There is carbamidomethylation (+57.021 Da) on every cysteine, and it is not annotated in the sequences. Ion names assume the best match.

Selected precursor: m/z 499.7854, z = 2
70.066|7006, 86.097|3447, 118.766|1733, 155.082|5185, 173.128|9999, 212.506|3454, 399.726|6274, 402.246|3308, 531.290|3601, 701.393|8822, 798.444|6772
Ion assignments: {"P immonium": 70.07, "L/I immonium": 86.10, "int(PG)": 155.08, "a2+": 173.13, "y8++": 399.73, "y4+": 402.25, "y5+": 531.29, "y7+": 701.39, "y8+": 798.44}
Best hit: SLPGLEIGGR
Probability correct: 90%
Calculated mass: 997.5556 Da; Bonds covered: 4 of 9; Precursor neutral mass: 997.556 Da; Residues whose order the peaks leave open: S1-L2, G4-L5, I7-R10

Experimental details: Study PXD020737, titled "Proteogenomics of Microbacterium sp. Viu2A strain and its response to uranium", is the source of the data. The material is from Microbacterium sp. Sample conditions: strain: Viu2A. Digestion of the proteins employed trypsin. The instrument in this experiment was Q Exactive HF.